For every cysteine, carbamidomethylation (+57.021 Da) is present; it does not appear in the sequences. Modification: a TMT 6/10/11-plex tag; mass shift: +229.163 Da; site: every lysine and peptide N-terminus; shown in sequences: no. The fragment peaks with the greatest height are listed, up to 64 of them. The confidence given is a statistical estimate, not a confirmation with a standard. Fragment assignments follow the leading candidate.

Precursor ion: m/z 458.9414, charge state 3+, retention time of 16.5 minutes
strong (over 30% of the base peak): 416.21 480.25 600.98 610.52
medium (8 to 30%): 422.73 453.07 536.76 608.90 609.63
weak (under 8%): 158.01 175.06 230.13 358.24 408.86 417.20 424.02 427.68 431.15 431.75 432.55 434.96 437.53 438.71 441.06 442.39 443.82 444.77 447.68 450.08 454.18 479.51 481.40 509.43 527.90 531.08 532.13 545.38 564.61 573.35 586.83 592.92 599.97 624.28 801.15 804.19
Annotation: 175.06 y1, 416.21 y3, 531.08 y4, 509.43 y6^2+, 422.73 b3^2+, 480.25 b4^2+, 536.76 b5^2+, 600.98 b6^2+, 453.07 precursor-H2O^3+, 417.20 y3 13C, 532.13 y4 13C
Proposed peptide: QKEDLQR, 70%; or QEKNELR, 25%

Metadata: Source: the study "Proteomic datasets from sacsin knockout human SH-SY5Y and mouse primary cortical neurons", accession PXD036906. Material from Mus musculus was analysed. Enzyme used for proteolysis: trypsin. Note that fragmentation was by CID. Fragment masses are of low resolution, good to about 0.5 m/z.